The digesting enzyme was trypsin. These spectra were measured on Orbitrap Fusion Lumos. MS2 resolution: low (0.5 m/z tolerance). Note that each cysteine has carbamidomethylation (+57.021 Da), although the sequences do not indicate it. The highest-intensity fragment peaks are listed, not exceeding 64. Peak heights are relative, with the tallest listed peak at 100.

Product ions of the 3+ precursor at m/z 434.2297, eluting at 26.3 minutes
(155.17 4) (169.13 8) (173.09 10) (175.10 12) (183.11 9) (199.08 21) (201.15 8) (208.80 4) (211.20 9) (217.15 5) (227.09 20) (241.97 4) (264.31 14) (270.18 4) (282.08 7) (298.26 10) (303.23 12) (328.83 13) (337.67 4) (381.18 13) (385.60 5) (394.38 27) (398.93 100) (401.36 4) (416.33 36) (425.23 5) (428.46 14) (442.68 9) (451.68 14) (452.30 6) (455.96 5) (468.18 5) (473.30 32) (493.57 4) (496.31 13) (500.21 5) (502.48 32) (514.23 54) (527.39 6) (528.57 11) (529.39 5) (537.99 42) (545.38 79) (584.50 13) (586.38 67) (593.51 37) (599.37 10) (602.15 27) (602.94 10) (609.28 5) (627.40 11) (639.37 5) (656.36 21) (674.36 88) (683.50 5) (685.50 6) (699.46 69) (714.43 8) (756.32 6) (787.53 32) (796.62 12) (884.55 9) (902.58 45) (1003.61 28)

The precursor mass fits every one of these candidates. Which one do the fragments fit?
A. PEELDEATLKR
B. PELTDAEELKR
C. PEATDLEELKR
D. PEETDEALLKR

PEATDLEELKR (C).

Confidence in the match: near certain, 99%
Matched peaks:
| m/z | ion |
|---|---|
| 175.10 | y1 |
| 199.08 | a2 |
| 208.80 | y3^2+ |
| 227.09 | b2 |
| 270.18 | a3 |
| 298.26 | b3 |
| 303.23 | y2 |
| 328.83 | y5-H2O^2+ |
| 337.67 | y5^2+ |
| 381.18 | b4-H2O |
| 394.38 | y6^2+ |
| 416.33 | y3 |
| 428.46 | precursor-H2O^3+ |
| 451.68 | y7^2+ |
| 502.48 | y8^2+ |
| 514.23 | b5 |
| 527.39 | y4-H2O |
| 537.99 | y9^2+ |
| 545.38 | y4 |
| 593.51 | y10-H2O^2+ |
| 602.15 | y10^2+ |
| 609.28 | b6-H2O |
| 627.40 | b6 |
| 656.36 | y5-H2O |
| 674.36 | y5 |
| 756.32 | b7 |
| 787.53 | y6 |
| 884.55 | y7-H2O |
| 902.58 | y7 |
| 1003.61 | y8 |